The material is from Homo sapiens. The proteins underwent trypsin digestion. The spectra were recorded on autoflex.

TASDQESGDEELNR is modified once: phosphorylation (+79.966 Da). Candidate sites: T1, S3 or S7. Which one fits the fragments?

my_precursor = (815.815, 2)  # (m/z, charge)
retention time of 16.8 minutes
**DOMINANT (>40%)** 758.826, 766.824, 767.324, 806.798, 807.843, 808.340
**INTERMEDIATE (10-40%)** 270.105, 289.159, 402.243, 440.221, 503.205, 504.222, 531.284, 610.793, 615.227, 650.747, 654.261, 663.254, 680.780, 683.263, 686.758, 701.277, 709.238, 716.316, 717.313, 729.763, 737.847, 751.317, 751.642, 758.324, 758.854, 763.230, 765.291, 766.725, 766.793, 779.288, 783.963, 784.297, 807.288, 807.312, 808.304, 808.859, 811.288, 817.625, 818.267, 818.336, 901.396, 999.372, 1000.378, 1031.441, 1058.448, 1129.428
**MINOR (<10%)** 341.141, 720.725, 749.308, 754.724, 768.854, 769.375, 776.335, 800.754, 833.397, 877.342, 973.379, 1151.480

The site is S7, and the peptide is written TASDQES(+79.97)GDEELNR. Fits S7, not S3: b5 at 503.205 and y8 at 999.372. Localization to S7 is in line with b5 at 503.205, y12 2+ at 729.763 and y13 2+ at 765.291; localization to T1 is not.

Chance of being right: 99%
Fragment annotation:
precursor-H3PO4 2+ 13C	767.32
precursor-H3PO4 2+	766.82
precursor-H2O 2+	806.80
y13 2+	765.29
y8-H3PO4	901.40
y12 2+	729.76
y12-H3PO4 2+	680.78
precursor-NH3 2+	807.29
y6-NH3	758.32
y2	289.16
y4	531.28
y3	402.24
b6-NH3	615.23
b5	503.21
y8	999.37